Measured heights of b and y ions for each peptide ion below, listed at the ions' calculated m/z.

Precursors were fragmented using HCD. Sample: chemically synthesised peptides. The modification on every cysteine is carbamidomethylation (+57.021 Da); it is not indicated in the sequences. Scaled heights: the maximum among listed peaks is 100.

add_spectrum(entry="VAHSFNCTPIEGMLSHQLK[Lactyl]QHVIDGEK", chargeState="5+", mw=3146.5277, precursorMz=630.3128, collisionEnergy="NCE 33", masses=[147.113, 171.113, 308.172, 328.661, 333.177, 395.204, 448.204, 456.249, 507.727, 542.272, 561.288, 563.299, 568.641, 619.841, 656.315, 660.356, 674.342, 683.870, 712.037, 744.388, 752.399, 795.915, 797.415, 852.457, 917.978, 925.474, 946.488, 1011.010, 1067.552, 1125.590, 1238.674, 1366.733], heights=[20.1, 66.8, 18.5, 10.5, 56.3, 8.1, 24.0, 40.7, 5.2, 10.3, 31.8, 9.1, 5.1, 6.1, 41.1, 19.0, 44.8, 6.1, 15.0, 82.6, 35.2, 32.4, 22.1, 24.9, 9.6, 14.7, 54.7, 100.0, 34.9, 14.7, 15.8, 6.6], ion=["y1", "b2", "b3", "b6^2+", "y3", "b4", "y4", "y11^3+", "b9^2+", "b5", "y5", "y9^2+", "y14^3+", "y10^2+", "b6", "y6", "y17^3+", "y11^2+", "y18^3+", "y19^3+", "y12^2+", "y13^2+", "y7", "y14^2+", "y15^2+", "y8", "y16^2+", "y17^2+", "y18^2+", "y9", "y10", "y11"])

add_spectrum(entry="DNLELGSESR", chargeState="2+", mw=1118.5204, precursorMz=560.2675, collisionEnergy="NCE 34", masses=[175.119, 230.077, 262.151, 343.161, 391.194, 472.204, 535.247, 648.331, 777.374, 890.458], heights=[100.0, 3.8, 1.3, 1.1, 1.5, 0.7, 3.3, 4.0, 2.7, 1.0], ion=["y1", "b2", "y2", "b3", "y3", "b4", "y5", "y6", "y7", "y8"])

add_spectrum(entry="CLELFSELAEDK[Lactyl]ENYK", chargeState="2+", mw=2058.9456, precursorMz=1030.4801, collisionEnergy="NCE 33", masses=[147.113, 274.122, 310.176, 403.165, 424.219, 516.249, 553.262, 753.378, 868.405, 997.447, 1068.484, 1181.568, 1310.611, 1397.643, 1544.712, 1657.796], heights=[56.6, 13.7, 41.4, 17.5, 67.1, 21.9, 70.3, 100.0, 58.9, 54.1, 81.6, 79.5, 33.7, 89.7, 45.0, 25.1], ion=["y1", "b2", "y2", "b3", "y3", "b4", "y4", "y5", "y6", "y7", "y8", "y9", "y10", "y11", "y12", "y13"])

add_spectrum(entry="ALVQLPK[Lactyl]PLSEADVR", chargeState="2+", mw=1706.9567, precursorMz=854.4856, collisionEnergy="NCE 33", masses=[175.119, 185.128, 274.187, 284.197, 389.214, 412.255, 443.735, 460.251, 525.340, 543.793, 589.294, 592.320, 648.862, 676.326, 789.410, 886.463, 1086.579, 1183.632, 1296.716, 1424.774], heights=[11.6, 18.8, 29.6, 14.1, 1.1, 11.0, 1.1, 3.1, 4.2, 0.8, 0.8, 8.0, 2.2, 2.9, 2.6, 50.2, 3.3, 100.0, 14.4, 3.7], ion=["y1", "b2", "y2", "b3", "y3", "b4", "y8^2+", "y4", "b5", "y9^2+", "y5", "y10^2+", "y11^2+", "y6", "y7", "y8", "y9", "y10", "y11", "y12"])

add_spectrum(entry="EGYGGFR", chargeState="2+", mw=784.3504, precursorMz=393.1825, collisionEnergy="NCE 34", masses=[175.119, 187.071, 218.619, 300.150, 322.187, 379.209, 436.230, 599.294, 656.315], heights=[23.4, 4.1, 0.3, 0.6, 6.7, 24.8, 100.0, 13.2, 9.0], ion=["y1", "b2", "y4^2+", "y5^2+", "y2", "y3", "y4", "y5", "y6"])

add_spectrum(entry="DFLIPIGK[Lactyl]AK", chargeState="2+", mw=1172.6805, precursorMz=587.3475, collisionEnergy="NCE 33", masses=[147.113, 218.150, 263.103, 343.216, 376.187, 399.758, 418.266, 475.287, 489.271, 588.372, 685.424, 798.508, 911.592], heights=[2.1, 2.3, 75.2, 8.5, 37.2, 0.3, 2.9, 14.9, 1.0, 5.0, 100.0, 14.0, 4.4], ion=["y1", "y2", "b2", "y6^2+", "b3", "y7^2+", "y3", "y4", "b4", "y5", "y6", "y7", "y8"])

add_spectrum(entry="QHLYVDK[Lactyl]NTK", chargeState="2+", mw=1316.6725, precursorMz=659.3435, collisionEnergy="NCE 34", masses=[147.113, 248.160, 266.125, 362.203, 379.209, 562.320, 586.291, 595.314, 641.341, 677.346, 756.367, 776.415, 939.478, 956.484, 1052.562, 1171.574, 1189.621], heights=[16.6, 18.2, 28.9, 22.9, 23.8, 39.7, 1.9, 17.8, 6.8, 46.0, 3.6, 46.9, 100.0, 1.8, 80.3, 2.3, 1.7], ion=["y1", "y2", "b2", "y3", "b3", "y4", "b9^2+", "y9^2+", "b5", "y5", "b6", "y6", "y7", "b7", "y8", "b9", "y9"])